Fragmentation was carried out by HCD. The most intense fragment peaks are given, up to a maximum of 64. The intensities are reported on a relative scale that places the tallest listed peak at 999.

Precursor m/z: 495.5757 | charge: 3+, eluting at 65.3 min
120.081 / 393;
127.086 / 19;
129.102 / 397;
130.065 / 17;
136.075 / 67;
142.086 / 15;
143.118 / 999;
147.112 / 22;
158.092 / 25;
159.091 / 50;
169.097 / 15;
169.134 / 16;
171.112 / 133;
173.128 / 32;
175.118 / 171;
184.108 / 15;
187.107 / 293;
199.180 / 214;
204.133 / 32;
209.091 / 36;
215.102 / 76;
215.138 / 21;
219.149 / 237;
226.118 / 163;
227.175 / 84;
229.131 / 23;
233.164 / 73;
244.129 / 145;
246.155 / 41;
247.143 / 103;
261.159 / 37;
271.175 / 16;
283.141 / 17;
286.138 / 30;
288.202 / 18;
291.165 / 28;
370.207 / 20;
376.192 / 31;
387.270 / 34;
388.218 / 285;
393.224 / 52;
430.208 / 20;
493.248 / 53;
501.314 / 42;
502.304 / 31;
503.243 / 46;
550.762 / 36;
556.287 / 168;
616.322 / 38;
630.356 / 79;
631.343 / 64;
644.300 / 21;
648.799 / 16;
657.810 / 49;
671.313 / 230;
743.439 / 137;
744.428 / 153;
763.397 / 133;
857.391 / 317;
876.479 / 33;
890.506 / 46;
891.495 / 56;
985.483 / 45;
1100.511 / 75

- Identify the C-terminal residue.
  R, arginine.

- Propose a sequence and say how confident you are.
  GIDVDKWDYFAR
Match probability: 0.99

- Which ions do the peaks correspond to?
  120.081 Imm-F, 136.075 Imm-Y, 143.118 a2, 158.092 y1-NH3, 159.091 Imm-W, 171.112 b2, 175.118 y1, 187.107 internal DV-CO, 215.102 internal DV, 229.131 y2-NH3, 244.129 internal DK, 246.155 y2, 286.138 b3, 376.192 y3-NH3, 393.224 y3, 430.208 internal DKW, 493.248 y7²⁺, 550.762 y8²⁺, 556.287 y4, 648.799 y10-H2O²⁺, 657.810 y10²⁺, 671.313 y5, 857.391 y6, 985.483 y7, 1100.511 y8

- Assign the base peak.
  The identity of the m/z 143.118 peak is a2: the first 2 residues (GI), charge 1+, minus CO.

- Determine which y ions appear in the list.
  y1, y2, y3, y4, y5, y6, y7, y8 and y10.